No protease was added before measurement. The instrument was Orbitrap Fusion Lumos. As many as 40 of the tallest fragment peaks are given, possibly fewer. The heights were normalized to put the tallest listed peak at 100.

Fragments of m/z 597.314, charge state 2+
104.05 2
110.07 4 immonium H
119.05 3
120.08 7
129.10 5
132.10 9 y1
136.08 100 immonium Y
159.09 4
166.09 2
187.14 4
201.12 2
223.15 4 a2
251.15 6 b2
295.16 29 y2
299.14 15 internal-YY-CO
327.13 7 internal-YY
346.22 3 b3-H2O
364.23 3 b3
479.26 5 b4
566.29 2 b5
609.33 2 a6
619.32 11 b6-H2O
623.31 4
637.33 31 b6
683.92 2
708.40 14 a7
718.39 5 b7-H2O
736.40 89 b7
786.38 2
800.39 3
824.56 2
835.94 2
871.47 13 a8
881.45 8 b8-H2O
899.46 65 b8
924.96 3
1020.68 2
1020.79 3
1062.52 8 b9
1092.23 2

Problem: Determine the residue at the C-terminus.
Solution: L/I, leucine or isoleucine.

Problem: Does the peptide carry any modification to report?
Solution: None to report.

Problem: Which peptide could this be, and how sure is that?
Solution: HLLDSAVYYL - 99%

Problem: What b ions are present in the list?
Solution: b2, b3, b4, b5, b6, b7, b8 and b9.

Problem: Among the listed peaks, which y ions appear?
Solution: y1 and y2.